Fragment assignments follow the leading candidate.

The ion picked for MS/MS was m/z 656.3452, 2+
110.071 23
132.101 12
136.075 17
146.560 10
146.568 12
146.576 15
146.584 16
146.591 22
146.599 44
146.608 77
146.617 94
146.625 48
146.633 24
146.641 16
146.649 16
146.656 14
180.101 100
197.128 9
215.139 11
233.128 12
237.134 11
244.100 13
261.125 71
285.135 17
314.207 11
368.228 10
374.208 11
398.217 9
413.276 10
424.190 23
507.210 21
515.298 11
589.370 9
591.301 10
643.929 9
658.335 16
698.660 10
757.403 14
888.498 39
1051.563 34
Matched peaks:
132.101	y1 +L
368.228	y3 +HV
515.298	y4 +F
888.498	y7 +PYI
1051.563	y8 +Y
261.125	b2 +LM[Oxidation]
424.190	b3 +Y
197.128	b2-CH4SO
233.128	a2
374.208	int. PYI
398.217	int. IFH
658.335	int. PYIFH
757.403	int. PYIFHV
110.071	imm. H
136.075	imm. Y
Sequence: LM[Oxidation]YPYIFHVL (almost certain)
Mods: oxidation on M2; Elemental formula: C66H94N12O14S; Mass error: +1.9 ppm; Backbone bonds with an ion: 5 of 9; From protein: Constitutive coactivator of PPAR-gamma-like protein 1 (FAM120A, Q9NZB2); Residues: 567-576; Taxon: Homo sapiens; Residues whose order the peaks leave open: L1-M2, P4-I6, H8-V9

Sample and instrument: Species sampled: Homo sapiens. Recorded for this sample: run type: fraction series; strain: SK-N-MC expressing HLA-A*02:01; material: cells; health: Ewing sarcoma; treatment: interferon gamma; dose: 100 IU/mL; time: 24 h; extract: HLA class I peptides (bb7.2 immunoprecipitation); fraction: 2. Enzyme field: none; sample not digested. The instrument was Orbitrap Fusion, and the fragmentation method was HCD.